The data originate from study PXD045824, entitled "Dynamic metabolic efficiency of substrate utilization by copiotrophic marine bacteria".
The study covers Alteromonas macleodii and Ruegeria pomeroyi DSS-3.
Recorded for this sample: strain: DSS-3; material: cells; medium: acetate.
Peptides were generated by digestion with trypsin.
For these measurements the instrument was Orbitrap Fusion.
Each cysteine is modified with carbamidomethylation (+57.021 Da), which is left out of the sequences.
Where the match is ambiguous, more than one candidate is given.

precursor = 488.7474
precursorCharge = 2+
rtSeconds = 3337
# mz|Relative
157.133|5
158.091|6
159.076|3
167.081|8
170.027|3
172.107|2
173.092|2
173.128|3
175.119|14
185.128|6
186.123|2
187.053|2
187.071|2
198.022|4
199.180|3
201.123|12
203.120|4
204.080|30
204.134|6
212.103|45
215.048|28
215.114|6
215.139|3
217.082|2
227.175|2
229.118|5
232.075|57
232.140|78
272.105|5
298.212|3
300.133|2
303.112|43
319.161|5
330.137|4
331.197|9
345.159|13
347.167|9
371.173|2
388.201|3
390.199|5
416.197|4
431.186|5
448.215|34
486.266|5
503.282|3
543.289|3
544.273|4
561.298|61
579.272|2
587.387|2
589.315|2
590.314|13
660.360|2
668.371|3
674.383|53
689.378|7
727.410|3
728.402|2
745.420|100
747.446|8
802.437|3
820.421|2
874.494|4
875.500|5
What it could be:
1. ACALLTDGR (prob. 99%)
Elemental formula: C39H69N13O14S
Intensity explained: 72%
Protein: Dihydroxy-acid dehydratase (ilvD, Q5LN98)
Organism: Ruegeria pomeroyi
Order not shown by the fragments: A1-C2
Assigned peaks: y7+ at 745.420; y2+ at 232.140; y5+ at 561.298; b2+ at 232.075; y6+ at 674.383; b3+ at 303.112; y4+ at 448.215; a2+ at 204.080; y1+ at 175.119; CAL internal at 345.159; y3+ at 347.167; y1-NH3+ at 158.091; y2-NH3+ at 215.114; AL internal at 185.128; y4-NH3+ at 431.186; AL-CO internal at 157.133; y3-NH3+ at 330.137; b4+ at 416.197; y5-NH3+ at 544.273; LL-CO internal at 199.180; y7-H2O+ at 727.410; a4+ at 388.201; y5-H2O+ at 543.289; LT internal at 215.139; ALL internal at 298.212; LL internal at 227.175; TD internal at 217.082